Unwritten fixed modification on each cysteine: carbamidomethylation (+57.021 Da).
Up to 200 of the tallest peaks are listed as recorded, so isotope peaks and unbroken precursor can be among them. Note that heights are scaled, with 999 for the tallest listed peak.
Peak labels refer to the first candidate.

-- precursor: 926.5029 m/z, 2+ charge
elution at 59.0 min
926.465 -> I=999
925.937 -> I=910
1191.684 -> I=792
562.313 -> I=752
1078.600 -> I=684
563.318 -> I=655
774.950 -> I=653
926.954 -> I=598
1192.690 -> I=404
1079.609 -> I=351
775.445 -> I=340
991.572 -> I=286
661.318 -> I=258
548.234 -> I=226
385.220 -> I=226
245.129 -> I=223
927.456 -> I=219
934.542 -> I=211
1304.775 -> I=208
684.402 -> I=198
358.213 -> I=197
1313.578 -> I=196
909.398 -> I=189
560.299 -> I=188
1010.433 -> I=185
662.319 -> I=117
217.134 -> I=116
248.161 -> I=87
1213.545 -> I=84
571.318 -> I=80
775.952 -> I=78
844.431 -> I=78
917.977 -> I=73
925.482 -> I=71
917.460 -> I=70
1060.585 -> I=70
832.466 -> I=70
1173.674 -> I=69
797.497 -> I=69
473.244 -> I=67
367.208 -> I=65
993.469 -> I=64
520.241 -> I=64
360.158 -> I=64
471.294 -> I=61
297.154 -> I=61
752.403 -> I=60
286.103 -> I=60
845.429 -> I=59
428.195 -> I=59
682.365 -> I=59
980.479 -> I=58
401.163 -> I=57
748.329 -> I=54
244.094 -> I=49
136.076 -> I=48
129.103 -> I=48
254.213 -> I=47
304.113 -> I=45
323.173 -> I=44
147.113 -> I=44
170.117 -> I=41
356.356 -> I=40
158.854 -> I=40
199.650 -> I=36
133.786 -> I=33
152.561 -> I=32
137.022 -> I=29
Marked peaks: y1+ (147.113), y2+ (248.161), y3+ (385.220), y5+ (571.318), y6+ (684.402), y7+ (797.497), y8+ (934.542), y9+ (991.572), y10+ (1078.600), y11+ (1191.684), y12+ (1304.775), y14++ (774.950), y15++ (832.466), b3+ (304.113), b4+ (401.163), b5+ (548.234), b6+ (661.318), y1-H2O+ (129.103), y3-H2O+ (367.208), y10-H2O+ (1060.585), y11-H2O+ (1173.674), b3-H2O+ (286.103), b16-H2O++ (844.431), a5+ (520.241), prec-NH3++ (917.977), internal PF-CO (217.134), internal PF (245.129), internal PFI (358.213), internal DPF (360.158), internal PFIL (471.294), b6+ isotope (662.319), y14++ isotope (775.445), y14++ 2nd isotope (775.952), y10+ isotope (1079.609), y11+ isotope (1192.690)
Peptide: TSDPFILSGHILSVHTK
Probability: 0.99
Modified residues: none
Formula: C84H134N22O25
Theoretical neutral mass: 1850.9890 Da
Bonds covered: 14 of 16
Species: Homo sapiens
Residues the ladder does not order: T1-S2, S13-V14

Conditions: The sample under study is from Homo sapiens. Sample conditions: strain: U2OS; treatment: untreated; time: 0 h; extract: His10-SUMO-2 conjugate purification (denaturing). Proteolysis was carried out with trypsin. Precursor fragmentation: HCD.